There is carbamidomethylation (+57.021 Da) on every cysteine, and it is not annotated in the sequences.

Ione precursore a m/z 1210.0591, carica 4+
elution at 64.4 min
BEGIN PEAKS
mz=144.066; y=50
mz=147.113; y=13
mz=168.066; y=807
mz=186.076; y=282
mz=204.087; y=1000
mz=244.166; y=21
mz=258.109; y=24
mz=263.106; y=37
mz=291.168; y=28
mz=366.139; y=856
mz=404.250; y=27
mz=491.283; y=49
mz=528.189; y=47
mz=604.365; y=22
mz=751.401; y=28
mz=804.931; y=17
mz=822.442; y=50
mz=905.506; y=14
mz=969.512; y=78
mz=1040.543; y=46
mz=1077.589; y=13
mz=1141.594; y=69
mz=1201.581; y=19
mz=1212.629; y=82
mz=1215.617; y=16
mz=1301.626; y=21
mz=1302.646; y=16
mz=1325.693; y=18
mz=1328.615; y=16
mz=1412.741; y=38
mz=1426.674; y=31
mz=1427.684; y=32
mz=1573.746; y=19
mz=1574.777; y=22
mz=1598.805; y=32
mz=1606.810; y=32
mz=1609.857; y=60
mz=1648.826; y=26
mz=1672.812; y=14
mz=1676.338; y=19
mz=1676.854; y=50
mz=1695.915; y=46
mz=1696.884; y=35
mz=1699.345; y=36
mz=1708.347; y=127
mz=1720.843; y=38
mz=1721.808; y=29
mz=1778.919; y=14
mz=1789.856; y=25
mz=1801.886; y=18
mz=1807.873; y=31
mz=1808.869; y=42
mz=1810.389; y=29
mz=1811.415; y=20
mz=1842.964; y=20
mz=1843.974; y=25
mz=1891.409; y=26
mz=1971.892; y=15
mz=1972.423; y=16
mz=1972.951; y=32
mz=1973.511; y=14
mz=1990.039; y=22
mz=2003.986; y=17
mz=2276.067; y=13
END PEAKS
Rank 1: ELVHQSN[+1622.5816]TSNIFFSPVSIATAFAM[+15.9949]LSLGSK picked at isotope +2
Conf.: strong
Runners-up: none
Modifications: an N-glycan of composition HexNAc4Hex5 on N7 and oxidation on M24
Chemical formula: C206H328N40O90S
Observed mass: 4836.207 Da (M+2 peak)
Residues the ladder does not order: E1-I11, P15-V16, S17-I18, G28-S29
Assignments: 144.066 HexNAc fragment oxonium; 147.113 y1; 168.066 HexNAc-2H2O oxonium; 186.076 HexNAc-H2O oxonium; 204.087 HexNAc oxonium; 291.168 y3; 366.139 HexHexNAc oxonium; 404.250 y4; 491.283 y5; 528.189 Hex2HexNAc oxonium; 604.365 y6; 751.401 y7; 804.931 y16²⁺; 822.442 y8; 905.506 y9-CH4SO; 969.512 y9; 1040.543 y10; 1077.589 y11-CH4SO; 1141.594 y11; 1212.629 y12; 1412.741 y14; 1606.810 Y0²⁺; 1695.915 y17; 1708.347 Y1²⁺; 1842.964 y18; 1843.974 y18 isotope; 1990.039 y19

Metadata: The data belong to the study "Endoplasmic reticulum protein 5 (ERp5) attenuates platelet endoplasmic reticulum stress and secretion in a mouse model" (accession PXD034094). Sample origin: Mus musculus. Sample conditions: genotype: wild type; material: platelet releasate; treatment: thrombin 0.5 U/ml; time: 5 min; sex: male. Digested with trypsin. The fragmentation method was HCD, and the measurements were made on Q Exactive HF.